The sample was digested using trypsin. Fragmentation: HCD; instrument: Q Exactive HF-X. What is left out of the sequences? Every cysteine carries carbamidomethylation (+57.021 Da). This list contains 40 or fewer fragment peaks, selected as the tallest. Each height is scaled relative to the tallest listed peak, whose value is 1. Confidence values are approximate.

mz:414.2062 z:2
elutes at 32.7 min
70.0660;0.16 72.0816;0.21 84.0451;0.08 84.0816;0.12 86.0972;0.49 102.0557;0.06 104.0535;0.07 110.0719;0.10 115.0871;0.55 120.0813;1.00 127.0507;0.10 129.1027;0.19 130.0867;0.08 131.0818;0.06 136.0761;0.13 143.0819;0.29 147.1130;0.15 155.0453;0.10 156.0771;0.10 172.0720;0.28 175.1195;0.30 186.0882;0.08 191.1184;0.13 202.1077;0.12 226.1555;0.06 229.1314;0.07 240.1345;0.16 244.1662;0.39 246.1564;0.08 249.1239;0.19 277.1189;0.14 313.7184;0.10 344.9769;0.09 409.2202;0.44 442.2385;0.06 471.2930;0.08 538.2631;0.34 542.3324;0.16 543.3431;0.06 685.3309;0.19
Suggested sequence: AAFEYAR
Probability correct: 99%
Close rivals: nothing close
Modifications: none
Monoisotopic mass: 826.3974 Da
Precursor error: +0.6 ppm
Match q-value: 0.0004
Neutral mass: 826.398 Da
Explained peaks:
mz,ion
120.0813,imm(F)
115.0871,a2
409.2202,y3
538.2631,y4
175.1195,y1
143.0819,b2
685.3309,y5
249.1239,int FE-CO
277.1189,int FE
136.0761,imm(Y)
84.0451,imm(E-H2O)
246.1564,y2
229.1314,y2-NH3
102.0557,imm(E)